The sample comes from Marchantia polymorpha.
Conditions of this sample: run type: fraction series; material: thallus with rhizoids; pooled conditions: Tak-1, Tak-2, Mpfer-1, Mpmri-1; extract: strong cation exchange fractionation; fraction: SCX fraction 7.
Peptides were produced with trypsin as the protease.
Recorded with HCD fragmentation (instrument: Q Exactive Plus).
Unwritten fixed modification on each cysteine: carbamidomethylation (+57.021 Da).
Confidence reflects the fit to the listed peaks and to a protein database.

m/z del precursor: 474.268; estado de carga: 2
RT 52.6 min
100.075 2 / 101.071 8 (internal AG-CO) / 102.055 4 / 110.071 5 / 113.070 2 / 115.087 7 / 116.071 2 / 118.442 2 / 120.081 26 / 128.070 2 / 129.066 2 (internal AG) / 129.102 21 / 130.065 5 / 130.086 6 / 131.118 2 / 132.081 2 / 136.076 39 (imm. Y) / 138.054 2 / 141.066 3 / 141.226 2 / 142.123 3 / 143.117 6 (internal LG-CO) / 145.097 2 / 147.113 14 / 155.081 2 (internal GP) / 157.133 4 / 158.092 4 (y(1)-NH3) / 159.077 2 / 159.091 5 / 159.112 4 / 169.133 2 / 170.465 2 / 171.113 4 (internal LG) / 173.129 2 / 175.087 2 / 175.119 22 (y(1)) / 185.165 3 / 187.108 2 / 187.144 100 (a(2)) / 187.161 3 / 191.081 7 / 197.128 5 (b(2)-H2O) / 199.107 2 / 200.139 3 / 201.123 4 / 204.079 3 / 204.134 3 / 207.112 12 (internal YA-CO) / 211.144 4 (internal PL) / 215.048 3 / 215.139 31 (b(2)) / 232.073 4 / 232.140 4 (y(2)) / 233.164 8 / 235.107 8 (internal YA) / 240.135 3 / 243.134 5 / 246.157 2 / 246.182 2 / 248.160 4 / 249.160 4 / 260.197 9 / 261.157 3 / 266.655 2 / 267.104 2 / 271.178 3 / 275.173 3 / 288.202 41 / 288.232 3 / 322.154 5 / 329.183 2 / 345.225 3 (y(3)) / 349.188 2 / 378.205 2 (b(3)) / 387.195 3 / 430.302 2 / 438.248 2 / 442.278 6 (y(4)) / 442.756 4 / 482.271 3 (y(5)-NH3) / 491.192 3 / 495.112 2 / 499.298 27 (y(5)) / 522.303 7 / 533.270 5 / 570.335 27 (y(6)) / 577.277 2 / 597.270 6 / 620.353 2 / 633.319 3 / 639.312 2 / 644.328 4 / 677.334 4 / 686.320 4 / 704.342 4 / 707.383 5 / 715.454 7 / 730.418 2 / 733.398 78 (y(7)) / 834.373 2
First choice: TIYAGPLGR (99%)
Calculated monoisotopic mass: 946.5236 Da
Share of listed intensity explained: 53%
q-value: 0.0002
Observed mass: 946.521 Da
Order not fixed by the main ion series: T1-I2